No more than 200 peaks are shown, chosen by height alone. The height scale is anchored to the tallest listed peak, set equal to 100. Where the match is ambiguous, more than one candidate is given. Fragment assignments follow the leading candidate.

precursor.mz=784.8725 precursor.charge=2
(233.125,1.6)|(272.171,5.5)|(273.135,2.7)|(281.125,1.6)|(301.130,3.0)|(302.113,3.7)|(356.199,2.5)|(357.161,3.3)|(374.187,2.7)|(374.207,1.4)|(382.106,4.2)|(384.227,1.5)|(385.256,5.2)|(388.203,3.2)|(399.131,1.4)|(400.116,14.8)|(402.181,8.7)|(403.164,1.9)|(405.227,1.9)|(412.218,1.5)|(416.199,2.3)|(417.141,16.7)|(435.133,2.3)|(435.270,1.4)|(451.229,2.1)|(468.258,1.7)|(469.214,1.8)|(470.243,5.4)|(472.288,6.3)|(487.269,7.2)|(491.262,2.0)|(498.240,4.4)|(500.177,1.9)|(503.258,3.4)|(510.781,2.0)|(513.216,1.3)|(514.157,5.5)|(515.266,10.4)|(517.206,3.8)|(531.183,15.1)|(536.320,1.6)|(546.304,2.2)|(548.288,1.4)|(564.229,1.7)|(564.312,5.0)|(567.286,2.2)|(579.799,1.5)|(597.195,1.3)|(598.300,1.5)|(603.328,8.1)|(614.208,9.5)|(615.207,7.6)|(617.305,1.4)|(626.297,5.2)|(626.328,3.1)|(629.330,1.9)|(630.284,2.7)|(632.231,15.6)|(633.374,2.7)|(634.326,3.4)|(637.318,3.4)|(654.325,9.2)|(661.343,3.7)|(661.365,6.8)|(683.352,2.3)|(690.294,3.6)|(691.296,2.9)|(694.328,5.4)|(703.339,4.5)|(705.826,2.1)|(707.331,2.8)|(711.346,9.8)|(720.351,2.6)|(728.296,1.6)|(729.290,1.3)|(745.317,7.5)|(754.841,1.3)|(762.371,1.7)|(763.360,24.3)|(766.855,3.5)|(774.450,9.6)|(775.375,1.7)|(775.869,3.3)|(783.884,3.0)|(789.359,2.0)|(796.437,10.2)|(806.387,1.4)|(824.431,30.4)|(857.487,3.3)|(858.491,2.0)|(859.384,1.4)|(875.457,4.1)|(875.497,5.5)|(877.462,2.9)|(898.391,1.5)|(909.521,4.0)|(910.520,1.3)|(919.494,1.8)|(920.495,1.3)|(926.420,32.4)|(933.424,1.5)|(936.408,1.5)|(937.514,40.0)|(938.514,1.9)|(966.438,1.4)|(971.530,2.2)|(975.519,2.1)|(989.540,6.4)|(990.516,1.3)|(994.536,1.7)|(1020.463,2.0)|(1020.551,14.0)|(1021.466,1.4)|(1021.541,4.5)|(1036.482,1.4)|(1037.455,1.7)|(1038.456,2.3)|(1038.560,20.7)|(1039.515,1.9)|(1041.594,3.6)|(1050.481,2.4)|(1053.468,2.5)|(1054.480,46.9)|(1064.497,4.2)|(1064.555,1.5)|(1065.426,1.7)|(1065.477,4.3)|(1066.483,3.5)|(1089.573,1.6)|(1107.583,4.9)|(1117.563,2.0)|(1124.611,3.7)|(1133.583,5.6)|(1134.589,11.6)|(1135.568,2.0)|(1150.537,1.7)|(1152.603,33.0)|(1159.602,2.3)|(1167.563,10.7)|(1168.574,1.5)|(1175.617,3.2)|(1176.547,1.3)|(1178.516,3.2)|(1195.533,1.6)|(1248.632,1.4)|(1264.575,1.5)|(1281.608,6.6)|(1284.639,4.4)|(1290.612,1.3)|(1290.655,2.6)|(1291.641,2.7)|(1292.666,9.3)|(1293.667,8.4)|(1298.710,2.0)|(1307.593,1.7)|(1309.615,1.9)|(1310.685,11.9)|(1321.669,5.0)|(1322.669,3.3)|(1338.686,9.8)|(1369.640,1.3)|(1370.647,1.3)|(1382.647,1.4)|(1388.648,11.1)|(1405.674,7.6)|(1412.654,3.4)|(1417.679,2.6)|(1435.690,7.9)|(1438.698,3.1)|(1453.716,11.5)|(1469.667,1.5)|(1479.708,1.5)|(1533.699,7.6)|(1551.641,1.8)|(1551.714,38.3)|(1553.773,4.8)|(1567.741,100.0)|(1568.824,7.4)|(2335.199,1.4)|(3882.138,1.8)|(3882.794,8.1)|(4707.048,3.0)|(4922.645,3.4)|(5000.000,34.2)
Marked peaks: 1054.48 -> y8, 926.42 -> y7, 763.36 -> y6, 1167.56 -> y9, 515.27 -> b5, 402.18 -> b4, 603.33 -> y5, 487.27 -> a5, 1281.61 -> y10, 472.29 -> y4, 272.17 -> y2, 626.30 -> b6-NH3, 385.26 -> y3, 498.24 -> b5-NH3, 1412.65 -> y11, 775.87 -> parent-H2O++, 374.19 -> a4, 789.36 -> b7-NH3, 1150.54 -> y9-NH3, 1037.46 -> y8-NH3, 1264.58 -> y10-NH3, 1168.57 -> y9 iso1, 1469.67 -> y12, 806.39 -> b7
Best match: VGMNLQYC(cam)MSLPR
Match probability: 0.70
Other candidates: VGMNIQYC(cam)MSLPR 0.30
Mass alone cannot separate the I and L versions.
Measured neutral mass: 1567.730 Da

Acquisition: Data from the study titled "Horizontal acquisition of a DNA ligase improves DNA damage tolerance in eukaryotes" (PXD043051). The sample was obtained from Adineta vaga. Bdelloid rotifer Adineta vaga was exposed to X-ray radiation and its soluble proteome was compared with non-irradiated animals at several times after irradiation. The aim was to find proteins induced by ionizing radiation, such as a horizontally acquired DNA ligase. Experimental condition: material: whole animal soluble protein extract. Cleavage enzyme: trypsin. Instrument: timsTOF Pro.